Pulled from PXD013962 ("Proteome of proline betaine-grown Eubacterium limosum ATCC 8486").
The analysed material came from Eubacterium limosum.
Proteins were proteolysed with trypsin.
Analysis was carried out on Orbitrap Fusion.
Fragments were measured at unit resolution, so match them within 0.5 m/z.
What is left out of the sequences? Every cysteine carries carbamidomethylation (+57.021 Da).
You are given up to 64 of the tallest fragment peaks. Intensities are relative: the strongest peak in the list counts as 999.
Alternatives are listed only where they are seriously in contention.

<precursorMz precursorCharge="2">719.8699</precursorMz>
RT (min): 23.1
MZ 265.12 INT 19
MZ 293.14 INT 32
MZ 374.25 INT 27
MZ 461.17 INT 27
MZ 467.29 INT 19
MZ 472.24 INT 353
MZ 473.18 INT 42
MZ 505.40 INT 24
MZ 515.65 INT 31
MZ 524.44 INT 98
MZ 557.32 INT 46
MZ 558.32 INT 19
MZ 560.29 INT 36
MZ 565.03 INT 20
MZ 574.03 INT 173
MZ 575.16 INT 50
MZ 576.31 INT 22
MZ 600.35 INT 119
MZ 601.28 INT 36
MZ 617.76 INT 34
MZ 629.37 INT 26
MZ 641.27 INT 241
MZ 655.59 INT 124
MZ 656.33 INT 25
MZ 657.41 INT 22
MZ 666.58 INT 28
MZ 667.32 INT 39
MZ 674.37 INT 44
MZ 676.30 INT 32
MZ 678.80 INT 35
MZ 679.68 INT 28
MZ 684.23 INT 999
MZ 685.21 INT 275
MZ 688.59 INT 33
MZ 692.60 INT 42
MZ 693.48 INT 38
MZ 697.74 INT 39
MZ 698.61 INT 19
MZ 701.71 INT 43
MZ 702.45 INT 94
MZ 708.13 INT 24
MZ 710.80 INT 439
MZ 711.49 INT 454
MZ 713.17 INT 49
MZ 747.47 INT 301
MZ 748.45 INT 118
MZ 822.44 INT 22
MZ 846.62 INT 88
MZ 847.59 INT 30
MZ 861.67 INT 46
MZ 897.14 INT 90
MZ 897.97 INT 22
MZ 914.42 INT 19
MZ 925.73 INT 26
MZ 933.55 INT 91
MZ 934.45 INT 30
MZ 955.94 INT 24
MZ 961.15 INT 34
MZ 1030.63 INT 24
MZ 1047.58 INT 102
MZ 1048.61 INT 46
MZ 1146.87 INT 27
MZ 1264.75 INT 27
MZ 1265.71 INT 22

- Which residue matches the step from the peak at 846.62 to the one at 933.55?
  The peaks are 86.93 apart, matching serine (S) with residue mass 87.03.

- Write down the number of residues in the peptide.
  Peptide length = 12 residues.

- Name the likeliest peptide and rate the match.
  1. EYVNSVFKPAER, confident, 99%

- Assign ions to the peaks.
  a(2) = 265.12, b(2) = 293.14, y(4) = 472.24, y(4) isotope = 473.18, y(9)++ = 524.44, y(10)++ = 574.03, y(5) = 600.35, y(5) isotope = 601.28, y(11)++ = 655.59, b(6)-H2O = 674.37, precursor-H2O++ = 710.80, y(6) = 747.47, y(6) isotope = 748.45, b(7)-NH3 = 822.44, y(7) = 846.62, y(7) isotope = 847.59, y(8) = 933.55, y(8) isotope = 934.45, y(9)-NH3 = 1030.63, y(9) = 1047.58, y(9) isotope = 1048.61, b(11) = 1264.75, b(11) isotope = 1265.71